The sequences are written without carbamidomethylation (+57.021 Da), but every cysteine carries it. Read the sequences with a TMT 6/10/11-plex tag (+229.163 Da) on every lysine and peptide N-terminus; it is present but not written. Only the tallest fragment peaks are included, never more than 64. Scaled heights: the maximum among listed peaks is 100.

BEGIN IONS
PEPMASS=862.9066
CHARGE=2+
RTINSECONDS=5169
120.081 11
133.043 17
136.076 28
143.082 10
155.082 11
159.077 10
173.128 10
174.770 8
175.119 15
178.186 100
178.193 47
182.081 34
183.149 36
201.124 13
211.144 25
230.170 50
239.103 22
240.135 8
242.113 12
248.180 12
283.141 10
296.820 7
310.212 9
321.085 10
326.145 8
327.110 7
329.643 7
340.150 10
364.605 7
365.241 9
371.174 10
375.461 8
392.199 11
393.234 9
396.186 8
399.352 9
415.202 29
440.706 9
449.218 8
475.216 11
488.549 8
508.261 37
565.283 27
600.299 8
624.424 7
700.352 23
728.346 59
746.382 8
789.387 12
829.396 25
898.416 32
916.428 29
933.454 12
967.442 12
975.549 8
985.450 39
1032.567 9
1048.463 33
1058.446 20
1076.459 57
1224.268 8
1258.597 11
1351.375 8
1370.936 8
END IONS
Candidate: YDGYTSCPLVTGY, 99%
Monoisotopic mass: 1723.7966 Da; Cleavages seen: 10 of 12; Protein: Sulfide:quinone oxidoreductase, mitochondrial (SQOR, Q9Y6N5); Protein positions: 373-385; Species: Homo sapiens; Cleavage: one end was not made by the enzyme
Assignments:
- 728.346: b4
- 1076.459: b7
- 230.170: cleaved tag
- 508.261: b2
- 182.081: y1
- 1048.463: a7
- 898.416: b6-H2O
- 916.428: b6
- 136.076: Imm-Y
- 565.283: b3
- 829.396: b5
- 700.352: a4
- 239.103: y2
- 1058.446: b7-H2O
- 133.043: Imm-C(cam)
- 340.150: y3
- 371.174: CPL internal
- 393.234: b1
- 365.241: a1
- 310.212: PLV internal

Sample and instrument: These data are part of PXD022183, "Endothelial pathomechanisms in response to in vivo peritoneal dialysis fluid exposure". The sample analysed here came from Homo sapiens. Protein cleavage by trypsin. How were the spectra acquired? On Q Exactive, using HCD.